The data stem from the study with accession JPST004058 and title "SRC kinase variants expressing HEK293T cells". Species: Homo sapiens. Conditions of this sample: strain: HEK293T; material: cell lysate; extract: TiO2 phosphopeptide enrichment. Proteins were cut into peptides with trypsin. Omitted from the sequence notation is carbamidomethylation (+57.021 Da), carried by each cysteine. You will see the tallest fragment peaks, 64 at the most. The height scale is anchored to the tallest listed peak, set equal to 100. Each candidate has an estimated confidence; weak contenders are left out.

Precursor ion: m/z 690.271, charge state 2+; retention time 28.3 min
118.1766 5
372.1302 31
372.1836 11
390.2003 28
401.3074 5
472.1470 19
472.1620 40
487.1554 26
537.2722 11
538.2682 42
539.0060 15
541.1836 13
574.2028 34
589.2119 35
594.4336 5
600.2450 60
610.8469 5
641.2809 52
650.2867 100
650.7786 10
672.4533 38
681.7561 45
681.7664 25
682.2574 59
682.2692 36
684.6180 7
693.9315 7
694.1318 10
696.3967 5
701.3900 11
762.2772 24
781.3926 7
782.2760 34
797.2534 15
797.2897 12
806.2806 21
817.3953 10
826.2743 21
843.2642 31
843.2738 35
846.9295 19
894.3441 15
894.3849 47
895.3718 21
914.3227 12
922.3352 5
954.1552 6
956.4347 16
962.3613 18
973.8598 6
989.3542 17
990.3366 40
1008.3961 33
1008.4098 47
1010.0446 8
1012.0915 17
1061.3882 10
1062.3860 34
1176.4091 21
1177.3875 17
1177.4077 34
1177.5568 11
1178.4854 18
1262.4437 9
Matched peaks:
- y4, 390.2003
- y5 +F, 537.2722
- y8 +DIY(+79.97), 1008.4098
- b2 +KY(+79.97), 372.1302
- b3 +D, 487.1554
- b4 +I, 600.2450
- b5 +Y(+79.97), 843.2738
- b6 +F, 990.3366
- b7 +A, 1061.3882
- b8 +D, 1176.4091
- y4-18, 372.1836
- y6-18, 762.2772
- prec-98^2+, 641.2809
- prec-17^2+, 681.7561
- Y(+79.97)DI internal, 472.1470
- prec-17^2+ iso1, 682.2574
Ranking:
1. KY(+79.97)DIY(+79.97)FADGK (almost certain)
Modified residues: phosphorylation on Y2 and phosphorylation on Y5; Formula: C58H84N12O23P2; Explained intensity: 35%; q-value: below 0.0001; Taxon: Homo sapiens; Stretches of unproven order: K1-Y2, G9-K10